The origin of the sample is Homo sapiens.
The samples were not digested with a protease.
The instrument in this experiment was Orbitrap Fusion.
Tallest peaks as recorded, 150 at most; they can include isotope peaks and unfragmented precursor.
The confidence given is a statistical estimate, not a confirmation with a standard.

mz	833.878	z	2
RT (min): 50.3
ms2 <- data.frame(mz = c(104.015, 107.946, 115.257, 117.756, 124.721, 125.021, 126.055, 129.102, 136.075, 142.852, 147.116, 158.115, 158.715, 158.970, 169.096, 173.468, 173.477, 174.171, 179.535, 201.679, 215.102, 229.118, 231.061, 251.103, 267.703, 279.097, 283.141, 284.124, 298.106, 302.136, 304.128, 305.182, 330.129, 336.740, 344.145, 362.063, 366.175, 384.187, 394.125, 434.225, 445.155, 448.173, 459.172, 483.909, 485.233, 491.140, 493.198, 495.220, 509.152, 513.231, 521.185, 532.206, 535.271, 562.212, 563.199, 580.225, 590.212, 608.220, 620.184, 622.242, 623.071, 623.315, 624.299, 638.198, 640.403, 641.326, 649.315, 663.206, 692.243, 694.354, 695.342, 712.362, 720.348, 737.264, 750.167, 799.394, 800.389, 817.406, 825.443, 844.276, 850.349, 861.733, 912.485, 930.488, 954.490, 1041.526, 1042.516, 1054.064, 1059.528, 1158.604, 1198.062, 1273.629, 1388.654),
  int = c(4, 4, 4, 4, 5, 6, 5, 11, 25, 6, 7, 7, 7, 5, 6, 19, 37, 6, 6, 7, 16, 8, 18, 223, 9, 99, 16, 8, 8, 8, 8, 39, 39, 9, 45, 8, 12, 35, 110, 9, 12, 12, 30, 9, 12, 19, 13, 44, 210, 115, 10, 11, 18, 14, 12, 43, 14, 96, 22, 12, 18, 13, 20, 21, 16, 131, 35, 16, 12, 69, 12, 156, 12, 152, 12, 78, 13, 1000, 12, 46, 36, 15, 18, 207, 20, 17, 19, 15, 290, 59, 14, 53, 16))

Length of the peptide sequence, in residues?
Peptide length = 15 residues.

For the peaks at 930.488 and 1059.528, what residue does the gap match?
The observed gap, 129.040, agrees with the residue mass of glutamate (E), 129.043.

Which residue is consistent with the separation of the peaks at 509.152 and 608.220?
Taking the difference yields 99.068, in agreement with valine (V), residue mass 99.068.

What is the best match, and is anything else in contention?
DYDDVEIPANTEKAS, probability 99%

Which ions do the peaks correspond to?
817.406 = y8; 1059.528 = y10; 251.103 = a2; 509.152 = b4; 930.488 = y9; 737.264 = b6; 641.326 = internal PANTEK; 513.231 = internal PANTE; 394.125 = b3; 279.097 = b2; 608.220 = b5; 799.394 = y8-H2O; 1158.604 = y11; 1273.629 = y12; 344.145 = internal DVE; 580.225 = a5; 305.182 = y3; 330.129 = internal DDV; 850.349 = b7; 649.315 = y6; 384.187 = internal PANT; 459.172 = internal DDVE; 136.075 = Imm-Y; 491.140 = b4-H2O; 535.271 = y5; 912.485 = y9-H2O; 231.061 = internal DD; 1041.526 = y10-H2O; 215.102 = internal DV; 283.141 = internal PAN; 1388.654 = y13; 590.212 = b5-H2O; 720.348 = y7; 434.225 = y4; 229.118 = internal VE; 169.096 = internal PA

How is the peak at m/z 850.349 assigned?
Assignment for m/z 850.349: b7, i.e. the first 7 residues (DYDDVEI), charge 1+.

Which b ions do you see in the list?
b2, b3, b4, b5, b6 and b7.